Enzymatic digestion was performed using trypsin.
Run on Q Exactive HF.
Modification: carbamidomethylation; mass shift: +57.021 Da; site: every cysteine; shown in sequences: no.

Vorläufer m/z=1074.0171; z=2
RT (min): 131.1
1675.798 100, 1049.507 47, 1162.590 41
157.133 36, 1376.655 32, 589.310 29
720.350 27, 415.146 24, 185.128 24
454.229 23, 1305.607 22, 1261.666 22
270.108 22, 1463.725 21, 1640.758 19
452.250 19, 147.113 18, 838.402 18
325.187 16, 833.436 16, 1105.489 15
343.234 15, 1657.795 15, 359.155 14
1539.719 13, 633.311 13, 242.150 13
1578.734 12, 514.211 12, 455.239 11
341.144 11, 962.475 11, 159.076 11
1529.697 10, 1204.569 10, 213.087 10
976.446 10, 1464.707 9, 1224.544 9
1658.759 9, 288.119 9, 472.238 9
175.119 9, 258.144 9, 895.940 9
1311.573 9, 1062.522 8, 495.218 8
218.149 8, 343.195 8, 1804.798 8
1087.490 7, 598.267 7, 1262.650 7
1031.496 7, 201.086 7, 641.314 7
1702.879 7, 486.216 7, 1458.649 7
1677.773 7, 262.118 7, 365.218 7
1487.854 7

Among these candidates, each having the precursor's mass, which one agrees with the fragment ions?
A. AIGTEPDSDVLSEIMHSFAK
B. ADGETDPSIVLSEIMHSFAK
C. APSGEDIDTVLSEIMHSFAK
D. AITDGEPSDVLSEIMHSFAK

Choice A, AIGTEPDSDVLSEIMHSFAK. Matched b and y ions stand at 19 for A, 11 for B, 11 for C and 13 for D.

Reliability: near certain, 99%
Peak identities: 147.113 = y1+ | 157.133 = a2+ | 159.076 = GT internal | 185.128 = b2+ | 213.087 = PD internal | 218.149 = y2+ | 242.150 = b3+ | 270.108 = GTE-H2O internal | 288.119 = GTE internal | 325.187 = b4-H2O+ | 343.195 = b4+ | 365.218 = y3+ | 415.146 = PDSD internal | 452.250 = y4+ | 454.229 = b5-H2O+ | 472.238 = b5+ | 514.211 = PDSDV internal | 589.310 = y5+ | 720.350 = y6+ | 833.436 = y7+ | 838.402 = y15++ | 962.475 = y8+ | 1031.496 = y9-H2O+ | 1049.507 = y9+ | 1162.590 = y10+ | 1261.666 = y11+ | 1463.725 = y13+ | 1578.734 = y14+ | 1657.795 = y15-H2O+ | 1658.759 = y15-NH3+ | 1675.798 = y15+ | 1677.773 = b16-H2O+